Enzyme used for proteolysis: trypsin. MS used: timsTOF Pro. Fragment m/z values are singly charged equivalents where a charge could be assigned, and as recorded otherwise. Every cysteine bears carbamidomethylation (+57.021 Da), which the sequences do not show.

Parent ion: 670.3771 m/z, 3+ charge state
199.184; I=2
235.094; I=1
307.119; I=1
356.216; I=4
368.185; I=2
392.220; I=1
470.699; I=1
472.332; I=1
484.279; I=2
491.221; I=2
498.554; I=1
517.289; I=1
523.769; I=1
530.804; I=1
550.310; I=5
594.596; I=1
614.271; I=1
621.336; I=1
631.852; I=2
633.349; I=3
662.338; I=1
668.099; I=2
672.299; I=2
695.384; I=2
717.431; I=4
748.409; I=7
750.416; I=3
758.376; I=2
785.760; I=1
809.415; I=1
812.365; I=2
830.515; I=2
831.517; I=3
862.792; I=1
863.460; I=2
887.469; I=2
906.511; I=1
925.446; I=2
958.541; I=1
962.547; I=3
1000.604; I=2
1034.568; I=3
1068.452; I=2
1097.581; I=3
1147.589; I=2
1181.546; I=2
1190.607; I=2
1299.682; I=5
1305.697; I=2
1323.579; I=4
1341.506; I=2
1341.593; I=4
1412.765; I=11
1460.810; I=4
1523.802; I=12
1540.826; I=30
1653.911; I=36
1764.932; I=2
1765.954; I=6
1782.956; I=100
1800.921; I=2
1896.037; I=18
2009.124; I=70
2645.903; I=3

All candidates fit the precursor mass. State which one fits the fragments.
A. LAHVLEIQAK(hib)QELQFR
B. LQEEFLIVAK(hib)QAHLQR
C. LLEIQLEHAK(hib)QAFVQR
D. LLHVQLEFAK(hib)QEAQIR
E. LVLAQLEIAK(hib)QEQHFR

The answer is C, LLEIQLEHAK(hib)QAFVQR. Compare the matched b and y ions: 2 for A, 1 for B, 12 for C, 4 for D and 1 for E.

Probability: 90%
Ion assignments:
199.184 a2
356.216 b3
484.279 int. LEIQ
517.289 y8++
695.384 b11++
748.409 y6
958.541 b8-H2O
962.547 y7
1299.682 y10
1412.765 y11
1460.810 b12
1523.802 y12-NH3
1540.826 y12
1653.911 y13
1764.932 y14-H2O
1782.956 y14
1896.037 y15
2009.124 prec